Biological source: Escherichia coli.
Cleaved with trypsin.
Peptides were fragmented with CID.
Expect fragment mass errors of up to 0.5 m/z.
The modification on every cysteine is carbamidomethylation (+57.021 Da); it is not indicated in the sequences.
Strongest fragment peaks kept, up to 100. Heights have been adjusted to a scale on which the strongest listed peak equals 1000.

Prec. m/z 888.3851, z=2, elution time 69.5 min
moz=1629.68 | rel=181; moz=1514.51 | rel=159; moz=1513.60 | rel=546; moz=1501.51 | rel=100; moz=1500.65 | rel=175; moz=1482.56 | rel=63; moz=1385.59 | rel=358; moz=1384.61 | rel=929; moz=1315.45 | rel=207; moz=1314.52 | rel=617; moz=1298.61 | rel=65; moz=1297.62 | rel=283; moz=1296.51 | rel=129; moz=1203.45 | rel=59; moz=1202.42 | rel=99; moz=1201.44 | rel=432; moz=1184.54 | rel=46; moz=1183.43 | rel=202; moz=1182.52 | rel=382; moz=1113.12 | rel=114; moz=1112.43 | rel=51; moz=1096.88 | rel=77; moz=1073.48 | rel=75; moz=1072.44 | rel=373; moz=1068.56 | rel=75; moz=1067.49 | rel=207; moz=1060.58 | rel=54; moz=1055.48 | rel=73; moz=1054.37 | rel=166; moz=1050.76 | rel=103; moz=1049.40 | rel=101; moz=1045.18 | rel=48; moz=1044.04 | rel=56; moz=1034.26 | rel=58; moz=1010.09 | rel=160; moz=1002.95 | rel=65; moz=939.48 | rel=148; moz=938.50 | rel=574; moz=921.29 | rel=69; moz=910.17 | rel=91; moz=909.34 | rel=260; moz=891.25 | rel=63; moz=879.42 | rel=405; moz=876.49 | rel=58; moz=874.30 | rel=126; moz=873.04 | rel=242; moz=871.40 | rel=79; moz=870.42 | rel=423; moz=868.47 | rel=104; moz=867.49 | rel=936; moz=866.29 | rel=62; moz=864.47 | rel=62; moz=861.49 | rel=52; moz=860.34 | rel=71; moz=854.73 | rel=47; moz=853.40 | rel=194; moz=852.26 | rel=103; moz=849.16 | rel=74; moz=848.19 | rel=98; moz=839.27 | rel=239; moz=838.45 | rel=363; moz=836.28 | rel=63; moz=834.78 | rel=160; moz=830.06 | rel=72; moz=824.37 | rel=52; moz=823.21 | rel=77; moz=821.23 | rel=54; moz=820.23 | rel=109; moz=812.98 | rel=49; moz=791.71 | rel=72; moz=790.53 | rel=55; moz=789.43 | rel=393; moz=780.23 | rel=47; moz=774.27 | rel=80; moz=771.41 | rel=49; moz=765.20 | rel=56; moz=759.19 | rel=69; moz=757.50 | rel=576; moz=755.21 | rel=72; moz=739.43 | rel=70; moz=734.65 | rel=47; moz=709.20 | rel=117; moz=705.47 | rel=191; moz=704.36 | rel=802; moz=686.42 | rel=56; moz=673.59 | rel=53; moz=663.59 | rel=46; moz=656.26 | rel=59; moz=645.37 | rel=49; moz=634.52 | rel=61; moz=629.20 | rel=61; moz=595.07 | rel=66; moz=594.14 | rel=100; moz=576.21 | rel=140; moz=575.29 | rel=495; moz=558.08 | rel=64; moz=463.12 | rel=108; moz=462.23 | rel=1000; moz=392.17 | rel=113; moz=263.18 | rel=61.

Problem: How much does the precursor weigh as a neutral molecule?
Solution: 1774.756 Da, the result of (m/z minus 1.00728) times 2.

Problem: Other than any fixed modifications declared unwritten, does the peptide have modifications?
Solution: No modification to report.

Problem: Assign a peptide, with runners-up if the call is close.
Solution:
  VYESDDEAYEIWEK [99%]

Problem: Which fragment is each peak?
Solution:
- y3, 462.23
- y6, 867.49
- y11, 1384.61
- y5, 704.36
- b11, 1314.52
- y12++, 757.50
- y7, 938.50
- y12, 1513.60
- y4, 575.29
- b10, 1201.44
- precursor-H2O++, 879.42
- y9, 1182.52
- b9, 1072.44
- b7, 838.45
- y11 M+1, 1385.59
- y10, 1297.62
- b8, 909.34
- b7 M+1, 839.27
- b11 M+1, 1315.45
- y8, 1067.49
- y5 M+1, 705.47
- b13, 1629.68
- b12, 1500.65
- b9-H2O, 1054.37
- y12 M+1, 1514.51
- y7 M+1, 939.48
- b11-H2O, 1296.51
- b6, 709.20
- b3, 392.17
- b7-H2O, 820.23
- y3 M+1, 463.12
- y6 M+1, 868.47
- y8-H2O, 1049.40
- b5, 594.14
- b12 M+1, 1501.51
- b10 M+1, 1202.42
- b8 M+1, 910.17
- y8 M+1, 1068.56
- b9 M+1, 1073.48
- b9-H2O M+1, 1055.48
- y10 M+1, 1298.61
- b8-H2O, 891.25
- b12-H2O, 1482.56
- b2, 263.18
- y5-H2O, 686.42
- b7-H2O M+1, 821.23